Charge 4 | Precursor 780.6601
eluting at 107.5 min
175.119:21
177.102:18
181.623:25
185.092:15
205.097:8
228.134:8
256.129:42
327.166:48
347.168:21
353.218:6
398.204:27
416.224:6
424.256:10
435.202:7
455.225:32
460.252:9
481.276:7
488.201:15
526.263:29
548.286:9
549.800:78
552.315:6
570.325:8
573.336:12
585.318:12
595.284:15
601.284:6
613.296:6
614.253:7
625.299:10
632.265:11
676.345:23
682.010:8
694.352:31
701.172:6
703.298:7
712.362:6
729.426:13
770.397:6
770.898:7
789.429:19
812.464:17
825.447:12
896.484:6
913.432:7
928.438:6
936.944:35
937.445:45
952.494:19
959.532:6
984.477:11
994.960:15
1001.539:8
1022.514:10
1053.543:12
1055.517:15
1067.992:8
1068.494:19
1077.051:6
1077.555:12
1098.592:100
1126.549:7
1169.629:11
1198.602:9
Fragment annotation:
175.12 → y1
347.17 → y3
460.25 → y4
573.34 → y5
729.43 → y7
1001.54 → y10
1098.59 → y11
549.80 → y11^2+
1169.63 → y12
585.32 → y12^2+
1077.05 → y25^2+
185.09 → b2
256.13 → b3
327.17 → b4
398.20 → b5
455.23 → b6
526.26 → b7
613.30 → b8
712.36 → b9
825.45 → b10
896.48 → b11
595.28 → b8-18
694.35 → b9-18
228.13 → a3
353.22 → int LAAP
424.26 → int PALAA
481.28 → int PALAAG
1077.56 → y25^2+ isotope
Top hit: [+42.0106]-AAAAAGASVLAAPALAAGSSGSGGAAPGSQGVLIGDR 99%
Mods: acetylation on the N-terminus
Chemical formula: C131H219N41O47
Precursor error: +3.4 ppm
Backbone bonds with an ion: 19 of 36
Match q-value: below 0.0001
Measured neutral mass: 3118.611 Da
Order taken from the database: A1-A2, P13-A25, G28-Q30, G31-V32, G35-D36

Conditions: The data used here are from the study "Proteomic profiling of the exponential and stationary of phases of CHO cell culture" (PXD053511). The analysed material came from Cricetulus griseus. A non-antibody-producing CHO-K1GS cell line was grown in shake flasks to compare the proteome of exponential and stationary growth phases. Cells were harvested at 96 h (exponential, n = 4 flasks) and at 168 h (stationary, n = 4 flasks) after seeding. Recorded for this sample: strain: CHO-K1GS (non-antibody producing); material: cell pellet; medium: CD FortiCHO with 4 mM L-glutamine; treatment: cycloheximide before harvest; dose: 100 µg/ml for 5 min; time: 96 h (exponential phase). The protein sample was treated with trypsin for digestion. Instrument: Orbitrap Eclipse; fragmentation: HCD.